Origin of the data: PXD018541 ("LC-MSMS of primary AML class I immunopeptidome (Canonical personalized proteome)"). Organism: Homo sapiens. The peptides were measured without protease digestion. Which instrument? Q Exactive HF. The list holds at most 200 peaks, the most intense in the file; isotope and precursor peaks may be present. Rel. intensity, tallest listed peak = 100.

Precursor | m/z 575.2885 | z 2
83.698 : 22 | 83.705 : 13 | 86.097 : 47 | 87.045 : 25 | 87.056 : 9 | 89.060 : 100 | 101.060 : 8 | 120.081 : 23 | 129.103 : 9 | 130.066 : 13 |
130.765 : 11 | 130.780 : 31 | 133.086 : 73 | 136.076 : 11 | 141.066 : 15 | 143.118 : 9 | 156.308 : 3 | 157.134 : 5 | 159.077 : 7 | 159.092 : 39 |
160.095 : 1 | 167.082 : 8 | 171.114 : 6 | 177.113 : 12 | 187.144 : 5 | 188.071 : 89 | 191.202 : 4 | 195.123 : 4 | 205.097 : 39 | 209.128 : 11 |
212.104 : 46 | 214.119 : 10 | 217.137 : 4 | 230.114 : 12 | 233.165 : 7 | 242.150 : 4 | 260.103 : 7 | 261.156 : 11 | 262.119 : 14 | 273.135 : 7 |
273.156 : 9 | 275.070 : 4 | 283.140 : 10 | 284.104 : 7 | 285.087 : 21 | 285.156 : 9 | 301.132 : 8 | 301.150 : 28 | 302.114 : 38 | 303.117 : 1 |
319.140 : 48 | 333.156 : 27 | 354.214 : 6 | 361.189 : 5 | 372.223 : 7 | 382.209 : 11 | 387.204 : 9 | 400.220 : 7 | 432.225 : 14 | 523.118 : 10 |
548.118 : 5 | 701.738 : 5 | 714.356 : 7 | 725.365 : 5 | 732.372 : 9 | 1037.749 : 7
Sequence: GTAAVFNAVNW - high, 99%
PTMs: none; Chemical formula: C53H76N14O15; Protein match: Hydroxymethylglutaryl-CoA synthase, cytoplasmic (HMGCS1, Q01581); Location: 132-142; Species: Homo sapiens
Peak identities: imm N (87.056); imm F (120.081); b2-H2O (141.066); b2 (159.077); imm W (159.092); imm W M+1 (160.095); y1 (205.097); b3-H2O (212.104); b3 (230.114); int. AAV (242.150); a4 (273.156); b4-H2O (283.140); int. NAV (285.156); y2-H2O (301.132); b4 (301.150); y2-NH3 (302.114); y2-NH3 M+1 (303.117); y2 (319.140); int. FNA (333.156); int. VFN (361.189); a5 (372.223); b5-H2O (382.209); b5 (400.220); int. AVFN (432.225); b8-H2O (714.356); b8 (732.372)